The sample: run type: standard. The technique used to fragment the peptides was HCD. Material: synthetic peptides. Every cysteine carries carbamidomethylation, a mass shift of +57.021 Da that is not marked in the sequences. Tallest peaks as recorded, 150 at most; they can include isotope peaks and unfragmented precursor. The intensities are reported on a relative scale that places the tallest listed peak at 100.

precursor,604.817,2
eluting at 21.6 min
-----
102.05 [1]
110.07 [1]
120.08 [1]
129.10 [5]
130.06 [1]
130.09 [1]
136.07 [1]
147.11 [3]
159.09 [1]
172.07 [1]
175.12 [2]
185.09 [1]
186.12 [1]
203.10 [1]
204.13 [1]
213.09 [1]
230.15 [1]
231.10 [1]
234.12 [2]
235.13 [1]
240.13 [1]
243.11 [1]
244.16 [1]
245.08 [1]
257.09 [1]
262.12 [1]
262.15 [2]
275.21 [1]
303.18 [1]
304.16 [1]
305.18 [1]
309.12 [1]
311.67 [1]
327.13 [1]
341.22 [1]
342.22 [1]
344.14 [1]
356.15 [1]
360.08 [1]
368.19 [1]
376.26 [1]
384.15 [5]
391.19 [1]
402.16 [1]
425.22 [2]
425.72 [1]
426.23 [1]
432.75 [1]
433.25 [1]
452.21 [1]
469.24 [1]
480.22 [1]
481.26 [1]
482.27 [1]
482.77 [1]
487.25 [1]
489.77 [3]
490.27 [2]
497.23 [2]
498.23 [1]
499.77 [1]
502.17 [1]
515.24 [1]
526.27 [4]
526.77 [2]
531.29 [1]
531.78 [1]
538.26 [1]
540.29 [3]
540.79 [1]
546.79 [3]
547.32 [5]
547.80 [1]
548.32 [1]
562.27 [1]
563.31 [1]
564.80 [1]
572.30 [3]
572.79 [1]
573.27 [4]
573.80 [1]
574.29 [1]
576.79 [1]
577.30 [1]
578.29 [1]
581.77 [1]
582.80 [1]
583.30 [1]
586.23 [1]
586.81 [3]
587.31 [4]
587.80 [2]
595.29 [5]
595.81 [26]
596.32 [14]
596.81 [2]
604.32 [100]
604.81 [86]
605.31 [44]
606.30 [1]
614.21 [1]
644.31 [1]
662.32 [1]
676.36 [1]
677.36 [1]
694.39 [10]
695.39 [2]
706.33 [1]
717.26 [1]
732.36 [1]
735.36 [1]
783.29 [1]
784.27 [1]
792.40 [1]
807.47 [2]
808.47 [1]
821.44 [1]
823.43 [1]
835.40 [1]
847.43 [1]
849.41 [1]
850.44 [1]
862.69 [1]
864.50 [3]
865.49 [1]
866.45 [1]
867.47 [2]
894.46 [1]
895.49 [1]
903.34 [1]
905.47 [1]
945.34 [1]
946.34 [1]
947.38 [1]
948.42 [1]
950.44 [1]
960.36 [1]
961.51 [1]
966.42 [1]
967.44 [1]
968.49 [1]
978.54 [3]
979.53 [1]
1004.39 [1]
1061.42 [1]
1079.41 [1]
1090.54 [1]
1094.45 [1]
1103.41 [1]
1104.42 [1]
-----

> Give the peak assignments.
y1 +K (147.11), y2 +K (275.21), y3 +T (376.26), y5 +GN (547.32), y6 +F (694.39), y7 +L (807.47), y8 +G (864.50), y8 2+ (432.75), y9 +N (978.54), y9 2+ (489.77), y10 2+ +T (540.29), b2 +ET (231.10), b4 +NG (402.16), b5 +L (515.24), b6 +F (662.32), y1-H2O (129.10), y1-NH3 (130.09), y6-NH3 (677.36), y9-NH3 (961.51), y9-NH3 2+ (481.26), y10-H2O 2+ (531.29), y10-NH3 2+ (531.78), b2-H2O (213.09), b3-H2O (327.13), b4-H2O (384.15), b5-H2O (497.23), b5-NH3 (498.23), b6-H2O (644.31), a1 (102.05), a2 (203.10), a5 (487.25), prec-H2O 2+ (595.81), int NG (172.07), int TK (230.15), immonium F (120.08), y8 2+ isotope (433.25), y9 2+ isotope (490.27), y10 2+ isotope (540.79), y5 isotope (548.32), prec-H2O 2+ isotope (596.32), y6 isotope (695.39), y7 isotope (808.47)

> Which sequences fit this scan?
{"ETNGLFGNTKK": 0.99}